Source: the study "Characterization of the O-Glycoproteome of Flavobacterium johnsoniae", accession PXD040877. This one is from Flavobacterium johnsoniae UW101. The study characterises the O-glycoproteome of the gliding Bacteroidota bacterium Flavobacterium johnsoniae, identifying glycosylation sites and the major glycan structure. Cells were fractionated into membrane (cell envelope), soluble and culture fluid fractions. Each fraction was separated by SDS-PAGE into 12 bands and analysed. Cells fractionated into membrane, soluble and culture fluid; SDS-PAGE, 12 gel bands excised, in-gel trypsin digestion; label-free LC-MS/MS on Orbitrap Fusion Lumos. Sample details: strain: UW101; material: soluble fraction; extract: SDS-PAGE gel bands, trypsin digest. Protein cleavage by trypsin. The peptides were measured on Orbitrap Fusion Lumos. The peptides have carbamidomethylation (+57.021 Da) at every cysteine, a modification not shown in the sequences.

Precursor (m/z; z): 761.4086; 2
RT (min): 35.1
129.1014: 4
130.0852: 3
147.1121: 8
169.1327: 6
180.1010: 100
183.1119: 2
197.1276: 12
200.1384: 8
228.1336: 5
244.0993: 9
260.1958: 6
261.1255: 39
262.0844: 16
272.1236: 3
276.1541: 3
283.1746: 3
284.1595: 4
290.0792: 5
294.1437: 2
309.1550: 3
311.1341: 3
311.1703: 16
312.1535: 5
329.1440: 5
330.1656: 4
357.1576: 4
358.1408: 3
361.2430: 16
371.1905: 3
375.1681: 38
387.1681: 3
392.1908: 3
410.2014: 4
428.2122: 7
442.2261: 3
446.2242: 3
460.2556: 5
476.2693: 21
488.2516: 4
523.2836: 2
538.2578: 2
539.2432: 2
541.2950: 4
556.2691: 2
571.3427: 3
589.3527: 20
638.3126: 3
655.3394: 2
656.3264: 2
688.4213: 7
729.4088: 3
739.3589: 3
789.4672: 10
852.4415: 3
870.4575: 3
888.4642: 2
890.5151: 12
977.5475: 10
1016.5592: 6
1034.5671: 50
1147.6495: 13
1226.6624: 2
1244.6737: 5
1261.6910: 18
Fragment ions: 129.1014 y1-H2O, 130.0852 y1-NH3, 147.1121 y1, 197.1276 b2-CH4SO, 200.1384 int(NL-CO), 228.1336 int(NL), 260.1958 y2, 261.1255 b2, 262.0844 int(M(ox)N), 311.1703 b3-CH4SO, 312.1535 int(IDT-H2O), 330.1656 int(IDT), 357.1576 b3-H2O, 358.1408 b3-NH3, 361.2430 y3, 375.1681 b3, 460.2556 a4, 476.2693 y4, 488.2516 b4, 571.3427 y5-H2O, 589.3527 y5, 688.4213 y6, 729.4088 precursor-CH4SO(2+), 789.4672 y7, 890.5151 y8, 977.5475 y9, 1016.5592 y10-H2O, 1034.5671 y10, 1147.6495 y11, 1244.6737 y12-NH3, 1261.6910 y12
Leading candidate: LM(ox)NLGSTTVIDTLK (high)
Protein: Methionyl-tRNA formyltransferase (fmt, A5FNN7) | Stretches of unproven order: L1-M2